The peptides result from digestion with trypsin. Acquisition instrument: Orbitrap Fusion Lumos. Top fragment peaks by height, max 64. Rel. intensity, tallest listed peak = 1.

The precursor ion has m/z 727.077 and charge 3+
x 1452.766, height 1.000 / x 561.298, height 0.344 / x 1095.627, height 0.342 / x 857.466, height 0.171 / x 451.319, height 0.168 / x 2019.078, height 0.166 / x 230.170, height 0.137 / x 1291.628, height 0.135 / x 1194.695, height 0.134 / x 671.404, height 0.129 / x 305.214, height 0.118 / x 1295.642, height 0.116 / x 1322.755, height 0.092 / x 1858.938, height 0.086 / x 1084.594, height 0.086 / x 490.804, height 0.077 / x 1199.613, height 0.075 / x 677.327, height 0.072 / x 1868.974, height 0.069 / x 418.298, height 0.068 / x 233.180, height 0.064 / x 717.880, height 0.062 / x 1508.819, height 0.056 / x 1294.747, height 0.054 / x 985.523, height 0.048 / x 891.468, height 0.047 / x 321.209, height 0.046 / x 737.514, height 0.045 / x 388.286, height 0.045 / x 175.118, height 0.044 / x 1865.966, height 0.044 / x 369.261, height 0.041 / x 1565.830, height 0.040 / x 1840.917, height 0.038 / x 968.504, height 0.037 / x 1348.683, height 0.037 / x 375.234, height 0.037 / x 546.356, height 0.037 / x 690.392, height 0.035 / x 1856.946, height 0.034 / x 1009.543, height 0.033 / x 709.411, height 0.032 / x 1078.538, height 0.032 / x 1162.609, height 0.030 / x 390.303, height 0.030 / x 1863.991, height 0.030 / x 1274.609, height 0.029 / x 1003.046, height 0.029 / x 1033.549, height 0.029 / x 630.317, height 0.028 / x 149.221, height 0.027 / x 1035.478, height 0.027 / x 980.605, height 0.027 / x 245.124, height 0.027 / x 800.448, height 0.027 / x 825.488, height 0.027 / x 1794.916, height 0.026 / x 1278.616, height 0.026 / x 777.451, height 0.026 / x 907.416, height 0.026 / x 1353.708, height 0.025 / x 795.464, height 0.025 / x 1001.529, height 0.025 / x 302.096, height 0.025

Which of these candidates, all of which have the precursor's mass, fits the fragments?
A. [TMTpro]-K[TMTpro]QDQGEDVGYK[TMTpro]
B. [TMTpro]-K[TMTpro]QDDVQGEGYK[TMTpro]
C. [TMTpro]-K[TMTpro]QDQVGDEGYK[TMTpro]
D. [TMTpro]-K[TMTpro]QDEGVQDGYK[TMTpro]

B.

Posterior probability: 99%
Assignments: 305.214 -> tag ion, 369.261 -> b1++, 451.319 -> y1, 490.804 -> b3++, 671.404 -> y3, 690.392 -> b7++, 737.514 -> b1, 800.448 -> y4, 857.466 -> y5, 968.504 -> y6-NH3, 980.605 -> b3, 985.523 -> y6, 1084.594 -> y7, 1095.627 -> b4, 1194.695 -> b5, 1199.613 -> y8, 1322.755 -> b6, 1508.819 -> b8, 1565.830 -> b9